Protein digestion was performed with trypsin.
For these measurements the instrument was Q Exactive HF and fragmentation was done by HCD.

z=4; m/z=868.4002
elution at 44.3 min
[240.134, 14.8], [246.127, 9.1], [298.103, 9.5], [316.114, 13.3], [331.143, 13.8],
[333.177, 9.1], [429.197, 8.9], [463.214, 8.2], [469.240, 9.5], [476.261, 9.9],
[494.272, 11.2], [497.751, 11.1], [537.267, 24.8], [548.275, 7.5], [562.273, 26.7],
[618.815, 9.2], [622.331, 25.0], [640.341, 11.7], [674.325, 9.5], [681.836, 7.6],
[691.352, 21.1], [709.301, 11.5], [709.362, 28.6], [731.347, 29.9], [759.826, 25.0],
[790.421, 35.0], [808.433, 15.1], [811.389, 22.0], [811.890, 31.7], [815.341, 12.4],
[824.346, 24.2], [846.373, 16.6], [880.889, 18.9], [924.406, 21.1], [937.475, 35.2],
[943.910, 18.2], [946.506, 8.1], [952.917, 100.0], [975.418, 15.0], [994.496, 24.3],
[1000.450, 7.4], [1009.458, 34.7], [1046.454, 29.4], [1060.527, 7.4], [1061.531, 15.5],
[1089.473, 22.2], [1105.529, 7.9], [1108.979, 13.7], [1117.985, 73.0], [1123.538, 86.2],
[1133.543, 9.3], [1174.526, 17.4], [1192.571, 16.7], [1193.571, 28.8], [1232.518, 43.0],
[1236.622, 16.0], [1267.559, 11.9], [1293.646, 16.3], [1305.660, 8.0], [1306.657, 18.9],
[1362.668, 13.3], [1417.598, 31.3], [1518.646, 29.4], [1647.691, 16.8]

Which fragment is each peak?
333.177 is y3, 537.267 is y5, 674.325 is y6, 731.347 is y7, 846.373 is y8, 975.418 is y9, 1046.454 is y10, 1232.518 is y12, 1417.598 is y14, 709.301 is y14(2+), 1518.646 is y15, 759.826 is y15(2+), 1647.691 is y16, 824.346 is y16(2+), 880.889 is y17(2+), 924.406 is y18(2+), 952.917 is y19(2+), 1009.458 is y20(2+), 1089.473 is y21(2+), 1117.985 is y22(2+), 1174.526 is y23(2+), 1267.559 is y25(2+), 494.272 is b5, 622.331 is b7, 709.362 is b8, 808.433 is b9, 937.475 is b10, 469.240 is b10(2+), 994.496 is b11, 497.751 is b11(2+), 1123.538 is b12, 562.273 is b12(2+), 1236.622 is b13, 618.815 is b13(2+), 1293.646 is b14, 463.214 is y4-NH3, 815.341 is y16-H2O(2+), 943.910 is y19-H2O(2+), 1000.450 is y20-H2O(2+), 1108.979 is y22-H2O(2+), 476.261 is b5-H2O, 691.352 is b8-H2O, 790.421 is b9-H2O, 1105.529 is b12-H2O, 298.103 is int. EGE-H2O, 316.114 is int. EGE, 331.143 is int. LGC[+57.0215], 429.197 is int. EGEL

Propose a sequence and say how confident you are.
1. VAHSVGASVEGELGC[+57.0215]LGSLETGQGEAEDGHGFEGK	99%

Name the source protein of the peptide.
Fructose-bisphosphate aldolase class 2 (fbaA, Q55664), residues 131 to 165.

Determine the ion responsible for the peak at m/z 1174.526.
That peak, m/z 1174.526, is y23(2+): the last 23 residues (LGCLGSLETGQGEAEDGHGFEGK), charge 2+.

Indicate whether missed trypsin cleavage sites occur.
None were missed.